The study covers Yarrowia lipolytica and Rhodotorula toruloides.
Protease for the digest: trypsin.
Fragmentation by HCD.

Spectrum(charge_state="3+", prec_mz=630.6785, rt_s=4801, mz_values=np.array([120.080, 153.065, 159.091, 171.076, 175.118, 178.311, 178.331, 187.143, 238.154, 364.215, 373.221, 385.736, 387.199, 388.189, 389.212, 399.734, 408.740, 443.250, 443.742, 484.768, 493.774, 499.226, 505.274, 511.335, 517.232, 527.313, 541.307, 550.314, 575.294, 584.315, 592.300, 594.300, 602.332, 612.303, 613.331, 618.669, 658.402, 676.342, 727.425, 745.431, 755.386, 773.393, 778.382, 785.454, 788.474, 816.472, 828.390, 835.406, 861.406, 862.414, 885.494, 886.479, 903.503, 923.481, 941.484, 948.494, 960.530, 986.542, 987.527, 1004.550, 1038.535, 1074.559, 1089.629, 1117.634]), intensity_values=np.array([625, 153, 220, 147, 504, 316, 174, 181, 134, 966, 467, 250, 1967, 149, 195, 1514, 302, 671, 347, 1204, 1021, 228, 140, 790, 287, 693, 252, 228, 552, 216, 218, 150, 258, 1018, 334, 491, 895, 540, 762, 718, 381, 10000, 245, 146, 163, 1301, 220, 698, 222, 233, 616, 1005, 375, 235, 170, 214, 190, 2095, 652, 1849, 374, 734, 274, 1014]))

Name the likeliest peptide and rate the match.
RALGLFSASTLPTWVDR
Match confidence: 99%

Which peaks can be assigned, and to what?
175.12  y1 +R
389.21  y3 +VD
575.29  y4 +W
676.34  y5 +T
773.39  y6 +P
387.20  y6++
886.48  y7 +L
443.74  y7++
987.53  y8 +T
1074.56  y9 +S
511.34  b5
658.40  b6 +F
745.43  b7 +S
373.22  b7++
816.47  b8 +A
408.74  b8++
903.50  b9 +S
1004.55  b10 +T
1117.63  b11 +L
755.39  y6-H2O
727.43  b7-H2O
364.22  b7-H2O++
399.73  b8-H2O++
885.49  b9-H2O
443.25  b9-H2O++
986.54  b10-H2O
493.77  b10-H2O++
550.31  b11-H2O++
788.47  a8
120.08  immonium F
159.09  immonium W

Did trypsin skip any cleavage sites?
Missed cleavages: 1; C-terminal to R1.